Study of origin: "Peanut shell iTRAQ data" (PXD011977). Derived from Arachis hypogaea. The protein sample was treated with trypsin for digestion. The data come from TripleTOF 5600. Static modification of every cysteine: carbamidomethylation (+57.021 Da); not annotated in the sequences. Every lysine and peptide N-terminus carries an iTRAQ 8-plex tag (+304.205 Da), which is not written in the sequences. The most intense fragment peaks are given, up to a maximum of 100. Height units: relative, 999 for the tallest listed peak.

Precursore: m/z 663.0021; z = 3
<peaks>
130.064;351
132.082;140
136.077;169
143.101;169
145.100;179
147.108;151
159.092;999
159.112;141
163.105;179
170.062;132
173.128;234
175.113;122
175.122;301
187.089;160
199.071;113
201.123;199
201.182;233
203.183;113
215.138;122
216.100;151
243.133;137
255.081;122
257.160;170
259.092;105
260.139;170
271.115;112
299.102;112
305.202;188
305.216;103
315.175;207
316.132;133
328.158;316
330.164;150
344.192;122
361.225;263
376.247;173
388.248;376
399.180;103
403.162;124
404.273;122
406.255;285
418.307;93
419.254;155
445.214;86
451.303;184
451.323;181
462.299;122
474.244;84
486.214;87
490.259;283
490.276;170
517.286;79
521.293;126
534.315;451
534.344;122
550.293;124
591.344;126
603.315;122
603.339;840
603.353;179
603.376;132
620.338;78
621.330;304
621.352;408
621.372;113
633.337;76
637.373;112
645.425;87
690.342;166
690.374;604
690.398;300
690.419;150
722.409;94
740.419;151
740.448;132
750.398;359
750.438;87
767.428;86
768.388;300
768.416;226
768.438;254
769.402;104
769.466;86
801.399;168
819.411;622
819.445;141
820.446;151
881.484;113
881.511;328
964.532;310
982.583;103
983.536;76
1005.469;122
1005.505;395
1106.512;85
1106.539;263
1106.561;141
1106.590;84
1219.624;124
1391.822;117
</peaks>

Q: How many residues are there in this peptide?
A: The peptide has 14 residues.

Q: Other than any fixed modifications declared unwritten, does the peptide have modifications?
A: No, nothing to report.

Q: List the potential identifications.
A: TQSFLTWESLESVR (0.99)

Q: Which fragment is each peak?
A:
361.225	y3
490.259	y4
603.353	y5
690.374	y6
819.411	y7
1005.505	y8
1106.539	y9
1219.624	y10
406.255	b1
534.315	b2
621.352	b3
768.416	b4
881.511	b5
257.160	y2-NH3
344.192	y3-NH3
801.399	y7-H2O
517.286	b2-NH3
603.339	b3-H2O
750.398	b4-H2O
964.532	b6-H2O
740.419	a4
330.164	int(ESL)
403.162	int(WES)
159.092	Imm-W

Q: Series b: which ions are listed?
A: b1, b2, b3, b4 and b5.

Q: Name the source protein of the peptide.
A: Isopropylmalate dehydrogenase-like domain-containing protein (Ahy_A02g005503, A0A445E6U6), residues 82 to 95; it is shared, with other genes numbering 4.

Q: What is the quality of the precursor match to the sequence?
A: The error is -26.2 ppm, given a calculated m/z of 663.0194.